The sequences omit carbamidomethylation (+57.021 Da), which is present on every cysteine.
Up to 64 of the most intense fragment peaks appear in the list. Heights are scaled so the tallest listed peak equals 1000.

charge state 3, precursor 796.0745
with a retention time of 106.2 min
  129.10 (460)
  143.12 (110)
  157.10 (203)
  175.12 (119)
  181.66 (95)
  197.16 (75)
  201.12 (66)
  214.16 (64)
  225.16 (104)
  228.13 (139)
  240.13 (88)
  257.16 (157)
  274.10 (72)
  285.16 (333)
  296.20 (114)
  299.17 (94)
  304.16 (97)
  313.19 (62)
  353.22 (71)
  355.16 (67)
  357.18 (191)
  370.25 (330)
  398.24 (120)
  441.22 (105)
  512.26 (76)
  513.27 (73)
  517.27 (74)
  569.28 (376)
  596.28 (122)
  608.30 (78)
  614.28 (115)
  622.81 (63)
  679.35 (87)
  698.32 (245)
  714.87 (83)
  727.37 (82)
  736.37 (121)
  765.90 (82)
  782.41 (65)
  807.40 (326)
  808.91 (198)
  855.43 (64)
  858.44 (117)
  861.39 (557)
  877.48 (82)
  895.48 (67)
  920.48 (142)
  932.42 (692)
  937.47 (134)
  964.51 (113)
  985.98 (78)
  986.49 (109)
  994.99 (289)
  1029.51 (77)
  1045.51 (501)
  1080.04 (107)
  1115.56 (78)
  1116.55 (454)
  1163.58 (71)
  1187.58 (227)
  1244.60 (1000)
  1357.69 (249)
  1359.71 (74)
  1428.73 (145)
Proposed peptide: GVAGIDGTVSTAIGAALAYEGAHER
Conf.: 99%
Could also be: none
Modified residues: none
Elemental formula: C102H164N30O36
Monoisotopic mass: 2385.1925 Da
Cleavages seen: 21 of 24
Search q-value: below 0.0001
Organism: Mycobacterium tuberculosis
Observed mass: 2385.202 Da
Peak labels: 129.10 is a2, 157.10 is b2, 175.12 is y1, 201.12 is int(TV), 228.13 is b3, 257.16 is a4, 274.10 is int(DGT), 285.16 is b4, 304.16 is y2, 313.19 is int(AIGA), 357.18 is int(AGID), 370.25 is a5, 398.24 is b5, 441.22 is y3, 512.26 is y4, 513.27 is b6, 569.28 is y5, 622.81 is y12^2, 679.35 is y13^2, 698.32 is y6, 714.87 is y14^2, 808.91 is y16^2, 858.44 is y17^2, 861.39 is y7, 932.42 is y8, 937.47 is y19^2, 985.98 is y20-H2O^2, 986.49 is y20-H2O^2 isotope, 994.99 is y20^2, 1029.51 is b12, 1045.51 is y9, 1080.04 is y22^2, 1115.56 is y23^2, 1116.55 is y10, 1187.58 is y11, 1244.60 is y12, 1357.69 is y13, 1428.73 is y14

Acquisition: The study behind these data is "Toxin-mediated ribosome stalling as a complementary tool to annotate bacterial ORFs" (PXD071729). Species of origin: Mycobacterium tuberculosis H37Rv. Peptides were produced with trypsin as the protease. The mass spectrometer used for acquisition was Orbitrap Eclipse.